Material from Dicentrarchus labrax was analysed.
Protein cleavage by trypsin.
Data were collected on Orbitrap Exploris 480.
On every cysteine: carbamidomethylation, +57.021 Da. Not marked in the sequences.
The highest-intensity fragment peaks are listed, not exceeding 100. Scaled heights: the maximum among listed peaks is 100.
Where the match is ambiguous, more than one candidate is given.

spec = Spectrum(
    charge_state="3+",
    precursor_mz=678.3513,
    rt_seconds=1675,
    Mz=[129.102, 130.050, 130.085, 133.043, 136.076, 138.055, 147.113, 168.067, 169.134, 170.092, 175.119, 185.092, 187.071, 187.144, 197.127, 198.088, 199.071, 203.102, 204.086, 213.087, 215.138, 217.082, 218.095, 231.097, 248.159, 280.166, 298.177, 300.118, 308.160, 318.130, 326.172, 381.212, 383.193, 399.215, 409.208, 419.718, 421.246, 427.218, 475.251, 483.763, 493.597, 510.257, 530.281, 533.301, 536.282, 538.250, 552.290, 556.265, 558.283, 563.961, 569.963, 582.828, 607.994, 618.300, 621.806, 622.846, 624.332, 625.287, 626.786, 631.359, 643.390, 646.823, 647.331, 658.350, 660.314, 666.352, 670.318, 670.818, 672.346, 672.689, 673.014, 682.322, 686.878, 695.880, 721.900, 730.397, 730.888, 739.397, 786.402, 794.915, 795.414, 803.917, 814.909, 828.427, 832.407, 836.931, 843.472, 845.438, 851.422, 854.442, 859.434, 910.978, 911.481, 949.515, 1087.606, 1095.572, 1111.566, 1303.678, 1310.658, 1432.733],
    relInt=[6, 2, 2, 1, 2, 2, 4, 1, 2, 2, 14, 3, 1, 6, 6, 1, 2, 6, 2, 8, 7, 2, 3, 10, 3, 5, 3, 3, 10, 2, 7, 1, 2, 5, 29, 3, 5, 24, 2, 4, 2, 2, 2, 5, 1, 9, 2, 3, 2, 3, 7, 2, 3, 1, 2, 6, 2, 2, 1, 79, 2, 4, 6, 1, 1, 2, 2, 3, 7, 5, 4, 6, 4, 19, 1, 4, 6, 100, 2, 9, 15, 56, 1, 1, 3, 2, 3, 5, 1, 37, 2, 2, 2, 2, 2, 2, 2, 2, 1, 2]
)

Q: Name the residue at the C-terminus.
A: Arginine, written R.

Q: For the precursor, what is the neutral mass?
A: The expression (m/z − 1.00728) × 3 evaluates to 2032.032 Da.

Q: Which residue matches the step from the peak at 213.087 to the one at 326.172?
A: A residue mass of 113.084, that of leucine or isoleucine (L/I), matches the observed gap of 113.085.

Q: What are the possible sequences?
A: [Gln->pyro-Glu]-QTLTESEPVVKRPGESHR [almost certain]

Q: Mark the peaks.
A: 169.134 is PV-CO internal | 175.119 is y1 | 185.092 is a2 | 187.071 is GE internal | 187.144 is TL-CO internal | 197.127 is PV internal | 199.071 is ES-H2O internal | 203.102 is TE-CO internal | 213.087 is b2 | 215.138 is TL internal | 217.082 is ES internal | 231.097 is TE internal | 298.177 is a3 | 300.118 is TES-H2O internal | 308.160 is b3-H2O | 318.130 is TES internal | 326.172 is b3 | 409.208 is b4-H2O | 419.718 is y7²⁺ | 427.218 is b4 | 475.251 is y8-NH3²⁺ | 483.763 is y8²⁺ | 533.301 is y9²⁺ | 538.250 is b5-H2O | 556.265 is b5 | 569.963 is y15³⁺ | 582.828 is y10²⁺ | 622.846 is y11-NH3²⁺ | 625.287 is b6-H2O | 631.359 is y11²⁺ | 672.346 is parent-H2O³⁺ | 682.322 is y6 | 686.878 is y12-H2O²⁺ | 695.880 is y12²⁺ | 730.397 is y13-H2O²⁺ | 730.888 is y13-NH3²⁺ | 739.397 is y13²⁺ | 794.915 is y14-H2O²⁺ | 795.414 is y14-H2O²⁺+i | 803.917 is y14²⁺ | 845.438 is y15-H2O²⁺ | 854.442 is y15²⁺ | 910.978 is y16²⁺ | 911.481 is y16²⁺+i